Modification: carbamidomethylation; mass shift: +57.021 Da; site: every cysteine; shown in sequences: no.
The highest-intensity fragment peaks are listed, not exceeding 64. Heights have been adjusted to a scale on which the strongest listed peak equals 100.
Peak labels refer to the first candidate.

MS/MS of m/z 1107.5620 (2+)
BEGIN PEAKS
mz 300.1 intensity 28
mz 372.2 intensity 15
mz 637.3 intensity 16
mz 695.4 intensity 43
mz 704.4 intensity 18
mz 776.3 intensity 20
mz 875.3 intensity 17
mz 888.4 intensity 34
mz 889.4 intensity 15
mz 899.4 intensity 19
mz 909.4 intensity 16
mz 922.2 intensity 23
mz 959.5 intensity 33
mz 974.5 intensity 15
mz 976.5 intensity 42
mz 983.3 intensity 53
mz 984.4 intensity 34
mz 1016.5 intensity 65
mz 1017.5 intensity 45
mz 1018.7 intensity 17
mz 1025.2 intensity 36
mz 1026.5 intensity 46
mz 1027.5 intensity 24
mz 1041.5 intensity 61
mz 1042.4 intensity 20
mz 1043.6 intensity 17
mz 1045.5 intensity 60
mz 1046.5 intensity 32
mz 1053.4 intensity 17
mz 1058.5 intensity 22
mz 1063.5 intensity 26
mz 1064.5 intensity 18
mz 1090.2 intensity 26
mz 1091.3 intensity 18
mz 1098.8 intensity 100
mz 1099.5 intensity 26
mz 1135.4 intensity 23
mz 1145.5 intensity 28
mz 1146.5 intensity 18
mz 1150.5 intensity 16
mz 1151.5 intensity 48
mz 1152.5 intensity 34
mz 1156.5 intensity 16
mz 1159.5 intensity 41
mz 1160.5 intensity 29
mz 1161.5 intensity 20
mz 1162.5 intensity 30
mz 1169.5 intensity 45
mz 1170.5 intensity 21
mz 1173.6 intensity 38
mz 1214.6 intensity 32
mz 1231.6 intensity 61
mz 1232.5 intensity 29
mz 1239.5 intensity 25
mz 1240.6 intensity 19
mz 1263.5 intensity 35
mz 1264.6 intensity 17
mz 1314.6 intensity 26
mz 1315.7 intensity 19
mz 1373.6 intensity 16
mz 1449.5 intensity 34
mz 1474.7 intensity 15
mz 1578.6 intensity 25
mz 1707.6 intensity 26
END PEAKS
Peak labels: none
Sequence: unassigned
Measured neutral mass: 2213.109 Da

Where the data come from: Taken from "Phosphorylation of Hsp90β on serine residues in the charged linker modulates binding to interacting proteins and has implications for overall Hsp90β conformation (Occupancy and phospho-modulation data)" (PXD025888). Species sampled: Homo sapiens. For these measurements the instrument was Orbitrap Fusion. Fragment m/z values are accurate only to about 0.5.